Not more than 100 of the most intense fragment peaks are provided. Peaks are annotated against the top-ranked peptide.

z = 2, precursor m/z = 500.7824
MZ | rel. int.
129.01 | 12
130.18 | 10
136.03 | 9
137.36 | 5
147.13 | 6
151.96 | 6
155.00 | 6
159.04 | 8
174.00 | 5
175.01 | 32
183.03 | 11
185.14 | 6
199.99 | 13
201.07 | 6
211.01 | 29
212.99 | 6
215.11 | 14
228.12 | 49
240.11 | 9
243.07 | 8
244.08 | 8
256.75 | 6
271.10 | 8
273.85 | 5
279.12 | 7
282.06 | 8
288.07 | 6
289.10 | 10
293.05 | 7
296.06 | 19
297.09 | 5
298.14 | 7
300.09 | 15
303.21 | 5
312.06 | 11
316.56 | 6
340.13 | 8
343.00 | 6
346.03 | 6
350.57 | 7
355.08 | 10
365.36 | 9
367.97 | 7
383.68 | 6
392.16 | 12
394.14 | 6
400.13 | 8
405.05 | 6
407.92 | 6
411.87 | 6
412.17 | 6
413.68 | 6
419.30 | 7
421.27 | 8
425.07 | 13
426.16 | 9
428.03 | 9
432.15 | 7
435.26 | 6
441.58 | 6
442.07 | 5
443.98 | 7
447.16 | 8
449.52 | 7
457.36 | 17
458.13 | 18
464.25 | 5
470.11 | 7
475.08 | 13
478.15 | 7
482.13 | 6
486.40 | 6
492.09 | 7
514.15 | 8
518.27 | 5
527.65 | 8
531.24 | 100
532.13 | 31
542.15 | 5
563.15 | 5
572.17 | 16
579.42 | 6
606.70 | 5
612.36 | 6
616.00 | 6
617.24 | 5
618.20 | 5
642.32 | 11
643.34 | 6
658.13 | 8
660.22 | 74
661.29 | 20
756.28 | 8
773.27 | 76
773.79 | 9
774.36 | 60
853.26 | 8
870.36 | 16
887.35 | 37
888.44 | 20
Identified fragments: 175.01: y1, 288.07: y2, 531.24: y4, 660.22: y5, 773.27: y6, 887.35: y7, 228.12: b2, 470.11: b4, 271.10: y2-NH3, 514.15: y4-NH3, 756.28: y6-NH3, 870.36: y7-NH3, 211.01: b2-NH3, 199.99: a2, 159.04: imm. W, 532.13: y4 iso1, 661.29: y5 iso1, 888.44: y7 iso1
Proposed sequence: LNLEGWLR 99%
Precursor error: +0.1 ppm
Intensity explained: 44%
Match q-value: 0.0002
Precursor neutral mass: 999.550 Da
Order not shown by the fragments: G5-W6

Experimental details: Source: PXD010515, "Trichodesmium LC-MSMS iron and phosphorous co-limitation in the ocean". This one is from Trichodesmium erythraeum IMS101. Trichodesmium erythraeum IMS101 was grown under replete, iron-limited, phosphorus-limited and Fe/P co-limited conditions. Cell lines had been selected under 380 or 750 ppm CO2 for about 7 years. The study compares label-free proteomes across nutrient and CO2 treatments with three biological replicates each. Conditions of this sample: strain: IMS101. Digest: trypsin. The peptides were measured on Orbitrap Fusion. Fragment masses are of low resolution, good to about 0.5 m/z.